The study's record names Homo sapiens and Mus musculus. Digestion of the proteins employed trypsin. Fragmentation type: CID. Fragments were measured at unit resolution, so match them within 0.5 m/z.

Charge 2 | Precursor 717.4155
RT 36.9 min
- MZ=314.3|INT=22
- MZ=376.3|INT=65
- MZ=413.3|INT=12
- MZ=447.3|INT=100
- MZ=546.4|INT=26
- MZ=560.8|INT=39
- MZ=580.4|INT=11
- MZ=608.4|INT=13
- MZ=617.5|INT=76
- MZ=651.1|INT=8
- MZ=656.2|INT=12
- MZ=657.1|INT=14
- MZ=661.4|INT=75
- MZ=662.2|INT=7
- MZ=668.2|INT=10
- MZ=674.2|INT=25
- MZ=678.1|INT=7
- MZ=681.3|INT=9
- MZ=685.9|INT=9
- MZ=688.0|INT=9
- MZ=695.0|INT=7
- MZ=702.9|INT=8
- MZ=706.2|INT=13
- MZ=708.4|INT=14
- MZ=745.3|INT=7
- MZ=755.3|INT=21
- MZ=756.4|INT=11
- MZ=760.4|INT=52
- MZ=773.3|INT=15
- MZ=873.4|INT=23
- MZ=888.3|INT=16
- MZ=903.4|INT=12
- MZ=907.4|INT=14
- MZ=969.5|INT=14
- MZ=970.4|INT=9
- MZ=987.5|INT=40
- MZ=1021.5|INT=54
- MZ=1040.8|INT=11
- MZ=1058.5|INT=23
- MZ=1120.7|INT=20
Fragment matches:
y1	376.3
y2	447.3
y3	546.4
y4	661.4
y5	760.4
y6	907.4
y7	1021.5
y8	1120.7
y8^2	560.8
y9^2	617.5
b3	314.3
b4	413.3
b6	674.2
b7	773.3
b8	888.3
b9	987.5
b10	1058.5
b7-18	755.3
b9-18	969.5
a7	745.3
prec-18^2	708.4
b9-18 13C	970.4
Call: TVIVNM[Oxidation]VDVAK[TMT6plex]
Conf.: secure, 99%
Modified residues: oxidation on M6 and a TMT 6/10/11-plex tag on K11
Calculated monoisotopic mass: 1432.8162 Da
Precursor mass error: +0.1 ppm
Share of listed intensity explained: 79%
Bonds covered: 9 of 10
Residues the ladder does not order: T1-V2